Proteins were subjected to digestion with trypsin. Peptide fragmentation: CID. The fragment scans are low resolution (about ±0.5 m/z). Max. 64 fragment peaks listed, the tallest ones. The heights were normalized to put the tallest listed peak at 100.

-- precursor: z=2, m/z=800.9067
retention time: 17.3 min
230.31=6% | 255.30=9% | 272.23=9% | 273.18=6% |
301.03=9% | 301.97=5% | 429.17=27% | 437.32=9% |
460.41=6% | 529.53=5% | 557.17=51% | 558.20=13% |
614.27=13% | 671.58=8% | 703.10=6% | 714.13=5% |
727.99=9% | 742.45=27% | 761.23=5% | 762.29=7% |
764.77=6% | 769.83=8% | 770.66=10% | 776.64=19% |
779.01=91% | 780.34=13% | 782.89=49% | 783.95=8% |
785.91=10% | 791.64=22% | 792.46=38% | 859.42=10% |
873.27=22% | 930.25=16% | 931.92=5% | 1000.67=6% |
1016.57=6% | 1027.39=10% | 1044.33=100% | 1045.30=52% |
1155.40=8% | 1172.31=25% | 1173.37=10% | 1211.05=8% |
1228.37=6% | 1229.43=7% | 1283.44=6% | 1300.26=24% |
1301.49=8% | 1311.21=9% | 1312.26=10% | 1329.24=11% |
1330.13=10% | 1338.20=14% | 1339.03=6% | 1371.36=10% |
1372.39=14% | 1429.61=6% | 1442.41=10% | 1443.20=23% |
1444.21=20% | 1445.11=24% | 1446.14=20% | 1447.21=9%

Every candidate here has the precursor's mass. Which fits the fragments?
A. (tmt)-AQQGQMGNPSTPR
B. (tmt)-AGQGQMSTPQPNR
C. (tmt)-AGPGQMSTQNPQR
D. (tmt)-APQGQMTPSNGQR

A. Matching the b and y ions to the spectrum gives 17 for A, 7 for B, 2 for C and 2 for D.

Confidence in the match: 99%
Ion assignments: [(272.23, "y2"), (301.03, "b1"), (429.17, "b2"), (557.17, "y5 or b3"), (614.27, "b4"), (714.13, "a5"), (727.99, "y7"), (742.45, "b5"), (791.64, "p-H2O 2+"), (859.42, "y8"), (873.27, "b6"), (930.25, "b7"), (1027.39, "b8-NH3 or y10-NH3"), (1044.33, "y10"), (1045.30, "y10 iso1"), (1155.40, "y11-NH3"), (1172.31, "y11"), (1173.37, "y11 iso1"), (1228.37, "b10"), (1283.44, "y12-NH3"), (1300.26, "y12"), (1329.24, "b11"), (1330.13, "b11 iso1")]